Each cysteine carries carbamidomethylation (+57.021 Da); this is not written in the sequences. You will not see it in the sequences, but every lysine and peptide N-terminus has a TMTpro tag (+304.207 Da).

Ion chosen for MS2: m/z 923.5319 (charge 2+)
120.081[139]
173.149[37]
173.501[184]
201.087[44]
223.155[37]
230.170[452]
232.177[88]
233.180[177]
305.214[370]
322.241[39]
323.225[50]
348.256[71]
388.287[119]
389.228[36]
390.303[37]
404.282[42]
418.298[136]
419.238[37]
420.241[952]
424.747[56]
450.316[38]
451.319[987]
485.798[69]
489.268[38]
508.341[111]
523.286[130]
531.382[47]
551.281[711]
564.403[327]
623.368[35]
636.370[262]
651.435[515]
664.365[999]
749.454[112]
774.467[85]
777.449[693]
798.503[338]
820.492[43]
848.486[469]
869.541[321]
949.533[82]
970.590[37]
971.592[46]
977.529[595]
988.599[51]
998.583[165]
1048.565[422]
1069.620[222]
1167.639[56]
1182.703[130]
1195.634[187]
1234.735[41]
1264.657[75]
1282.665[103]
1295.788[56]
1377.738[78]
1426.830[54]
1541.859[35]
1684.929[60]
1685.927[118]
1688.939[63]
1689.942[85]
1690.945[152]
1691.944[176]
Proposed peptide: DMLLAEAFSLK (prob. 99%)
Modified residues: only the fixed ones; Formula: C72[13C]14H142N14[15N]4O23S; Error: -4.0 ppm; Source protein: Unconventional myosin-XVIIIa (Myo18a, D3ZFD0); Taxon: Rattus norvegicus; Residues whose order the peaks leave open: none
Fragment annotation: 451.319 (y1) | 564.403 (y2) | 651.435 (y3) | 798.503 (y4) | 869.541 (y5) | 998.583 (y6) | 1069.620 (y7) | 1182.703 (y8) | 1295.788 (y9) | 1426.830 (y10) | 420.241 (b1) | 551.281 (b2) | 664.365 (b3) | 777.449 (b4) | 848.486 (b5) | 977.529 (b6) | 1048.565 (b7) | 1195.634 (b8) | 1282.665 (b9) | 1264.657 (b9-H2O) | 1377.738 (b10-H2O) | 523.286 (a2) | 636.370 (a3) | 749.454 (a4) | 820.492 (a5) | 949.533 (a6) | 1167.639 (a8) | 201.087 (internal AE) | 120.081 (immonium F) | 305.214 (intact tag)

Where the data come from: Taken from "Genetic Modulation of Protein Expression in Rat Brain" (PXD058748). Taxon: Rattus norvegicus. Sample conditions: material: whole brain. Proteins were subjected to digestion with trypsin. Acquired on Orbitrap Fusion with HCD.